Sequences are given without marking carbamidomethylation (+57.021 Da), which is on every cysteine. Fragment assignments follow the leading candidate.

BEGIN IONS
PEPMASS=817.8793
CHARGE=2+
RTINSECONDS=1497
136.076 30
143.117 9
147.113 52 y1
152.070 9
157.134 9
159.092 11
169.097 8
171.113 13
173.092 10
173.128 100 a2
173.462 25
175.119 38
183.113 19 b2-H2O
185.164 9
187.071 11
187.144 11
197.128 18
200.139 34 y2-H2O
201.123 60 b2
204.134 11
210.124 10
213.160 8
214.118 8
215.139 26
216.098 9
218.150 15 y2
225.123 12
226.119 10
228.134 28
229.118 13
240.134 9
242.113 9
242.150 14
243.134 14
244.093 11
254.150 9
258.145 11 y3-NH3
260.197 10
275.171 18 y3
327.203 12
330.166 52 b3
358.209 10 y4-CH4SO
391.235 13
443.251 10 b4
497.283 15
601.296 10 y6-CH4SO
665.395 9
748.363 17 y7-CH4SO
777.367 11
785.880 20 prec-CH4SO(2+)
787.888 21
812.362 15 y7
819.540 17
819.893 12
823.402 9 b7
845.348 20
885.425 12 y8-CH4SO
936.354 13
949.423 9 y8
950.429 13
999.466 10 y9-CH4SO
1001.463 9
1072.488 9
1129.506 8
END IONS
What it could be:
- SIELENHFENM(+15.99)GAK [0.99]
Formula: C69H107N19O25S
Monoisotopic mass: 1633.7406 Da
Mass error: +2.1 ppm
Bond coverage: 8 of 13
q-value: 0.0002
Observed mass: 1633.744 Da
Order taken from the database: S1-I2, E5-N6, F8-M11

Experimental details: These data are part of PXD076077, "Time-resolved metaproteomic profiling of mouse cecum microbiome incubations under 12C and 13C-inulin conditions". For digestion, trypsin was used. Fragmentation was carried out by HCD, with Orbitrap Fusion as the instrument.